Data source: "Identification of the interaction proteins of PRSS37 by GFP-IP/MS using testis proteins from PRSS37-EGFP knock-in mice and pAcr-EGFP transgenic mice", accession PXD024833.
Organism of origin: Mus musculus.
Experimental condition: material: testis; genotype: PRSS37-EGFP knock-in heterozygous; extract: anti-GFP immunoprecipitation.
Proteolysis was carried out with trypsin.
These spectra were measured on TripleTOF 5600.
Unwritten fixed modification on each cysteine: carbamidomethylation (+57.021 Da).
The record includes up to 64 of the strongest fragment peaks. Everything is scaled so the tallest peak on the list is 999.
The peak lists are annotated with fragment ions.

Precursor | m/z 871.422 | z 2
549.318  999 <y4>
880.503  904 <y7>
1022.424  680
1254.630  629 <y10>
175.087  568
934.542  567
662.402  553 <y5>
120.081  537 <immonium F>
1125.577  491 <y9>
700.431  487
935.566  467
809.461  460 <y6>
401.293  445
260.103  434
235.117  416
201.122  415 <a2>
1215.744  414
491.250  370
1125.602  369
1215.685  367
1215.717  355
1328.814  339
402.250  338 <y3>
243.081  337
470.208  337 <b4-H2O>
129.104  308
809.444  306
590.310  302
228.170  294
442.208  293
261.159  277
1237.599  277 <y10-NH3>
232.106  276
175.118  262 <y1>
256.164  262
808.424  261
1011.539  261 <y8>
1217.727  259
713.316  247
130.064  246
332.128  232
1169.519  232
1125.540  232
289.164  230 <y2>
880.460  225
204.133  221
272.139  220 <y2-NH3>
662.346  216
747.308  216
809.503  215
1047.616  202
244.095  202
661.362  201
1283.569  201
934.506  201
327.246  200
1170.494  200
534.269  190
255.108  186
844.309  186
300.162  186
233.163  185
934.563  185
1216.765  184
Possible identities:
  EVGW[+15.9949]ENMAFIFLNR | 99%
Modified residues: oxidation on W4
Chemical formula: C80H116N20O22S
Cleavages seen: 10 of 13
Organism: Mus musculus
Measured neutral mass: 1740.829 Da